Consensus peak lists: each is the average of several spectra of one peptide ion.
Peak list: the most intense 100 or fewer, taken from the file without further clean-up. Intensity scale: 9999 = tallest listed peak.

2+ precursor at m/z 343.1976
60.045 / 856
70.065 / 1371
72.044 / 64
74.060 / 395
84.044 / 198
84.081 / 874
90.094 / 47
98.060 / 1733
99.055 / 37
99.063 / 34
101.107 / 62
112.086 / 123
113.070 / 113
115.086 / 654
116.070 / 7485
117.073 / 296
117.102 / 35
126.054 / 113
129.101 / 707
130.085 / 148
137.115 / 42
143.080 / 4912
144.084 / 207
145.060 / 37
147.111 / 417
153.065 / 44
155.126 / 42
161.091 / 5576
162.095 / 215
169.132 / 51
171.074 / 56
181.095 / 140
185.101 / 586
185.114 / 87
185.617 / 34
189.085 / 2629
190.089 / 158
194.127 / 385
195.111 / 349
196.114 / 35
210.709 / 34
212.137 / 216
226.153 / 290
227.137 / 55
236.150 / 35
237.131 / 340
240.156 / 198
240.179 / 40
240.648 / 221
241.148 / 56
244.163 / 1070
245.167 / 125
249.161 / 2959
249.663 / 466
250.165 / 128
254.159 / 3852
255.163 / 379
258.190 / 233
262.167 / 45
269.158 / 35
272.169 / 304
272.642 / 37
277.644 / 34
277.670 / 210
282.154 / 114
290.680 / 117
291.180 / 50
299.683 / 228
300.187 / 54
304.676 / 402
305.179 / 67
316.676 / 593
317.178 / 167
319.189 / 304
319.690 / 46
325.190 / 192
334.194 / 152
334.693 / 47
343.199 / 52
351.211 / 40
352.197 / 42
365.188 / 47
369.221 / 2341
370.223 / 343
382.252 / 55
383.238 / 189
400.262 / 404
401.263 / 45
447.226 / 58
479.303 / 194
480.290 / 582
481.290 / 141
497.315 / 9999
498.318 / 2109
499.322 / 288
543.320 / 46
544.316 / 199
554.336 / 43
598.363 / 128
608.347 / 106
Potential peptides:
1) STPGVPK (0.98)
Molecular formula: C30H52N8O10
Calculated mass: 684.3806 Da
Order not fixed by the main ion series: G4-V5
Peak annotations: 60.045 a1; 70.065 immonium P; 74.060 immonium T; 84.081 immonium K-NH3; 101.107 immonium K; 129.101 y1-H2O; 130.085 y1-NH3; 147.111 y1; 161.091 a2; 162.095 a2 13C; 171.074 b2-H2O; 189.085 b2; 190.089 b2 13C; 226.153 y2-H2O; 227.137 y2-NH3; 240.648 y5-NH3 2+; 241.148 y5-NH3 2+ 13C; 244.163 y2; 245.167 y2 13C; 249.161 y5 2+; 249.663 y5 2+ 13C; 250.165 y5 2+ 13C2; 290.680 y6-H2O 2+; 291.180 y6-H2O 2+ 13C; 299.683 y6 2+; 300.187 y6 2+ 13C; 334.194 p-H2O 2+; 334.693 p-H2O 2+ 13C; 343.199 p 2+; 351.211 internal PGVP; 382.252 y4-H2O; 383.238 y4-NH3; 400.262 y4; 401.263 y4 13C; 480.290 y5-NH3; 481.290 y5-NH3 13C; 497.315 y5; 498.318 y5 13C; 499.322 y5 13C2; 598.363 y6

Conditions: The sample analysed here came from Mus musculus. The fragments were produced by HCD.